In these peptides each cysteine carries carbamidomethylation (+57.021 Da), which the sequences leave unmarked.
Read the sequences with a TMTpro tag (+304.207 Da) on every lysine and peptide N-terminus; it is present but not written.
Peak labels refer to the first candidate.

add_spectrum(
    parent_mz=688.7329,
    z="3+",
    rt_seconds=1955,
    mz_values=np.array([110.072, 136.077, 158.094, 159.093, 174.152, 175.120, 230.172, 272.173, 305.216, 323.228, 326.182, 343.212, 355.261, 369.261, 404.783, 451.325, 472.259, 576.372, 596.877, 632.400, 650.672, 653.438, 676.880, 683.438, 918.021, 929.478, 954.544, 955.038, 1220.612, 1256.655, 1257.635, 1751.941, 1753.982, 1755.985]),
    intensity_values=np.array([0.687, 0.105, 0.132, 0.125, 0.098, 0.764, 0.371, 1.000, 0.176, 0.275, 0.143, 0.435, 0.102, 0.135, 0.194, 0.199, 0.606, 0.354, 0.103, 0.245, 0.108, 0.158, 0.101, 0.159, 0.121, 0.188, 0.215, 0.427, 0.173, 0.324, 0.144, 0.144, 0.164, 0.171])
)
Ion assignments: 175.12 is y1, 343.21 is y3, 472.26 is y4, 929.48 is y9, 1256.66 is y12, 369.26 is b1 2+, 404.78 is b2 2+, 596.88 is b6 2+, 632.40 is b7 2+, 158.09 is y1-NH3, 326.18 is y3-NH3, 305.22 is tag ion
Best match: KAPMVGALTDEPAR 99%
Modified residues: only the fixed ones
Chemical formula: C78[13C]14H156N20[15N]4O26S
Calculated monoisotopic mass: 2063.1694 Da
Error: +3.6 ppm
Explained intensity: 39%
Backbone bonds with an ion: 8 of 13
Source protein: Protein phosphatase 1 regulatory subunit 3F (Ppp1r3f, Q9JIG4)
Protein positions: 461-474

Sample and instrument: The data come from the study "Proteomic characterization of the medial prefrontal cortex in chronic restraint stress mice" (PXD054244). The analysed material came from Mus musculus. The protein sample was treated with trypsin for digestion. The data come from Orbitrap Fusion Lumos.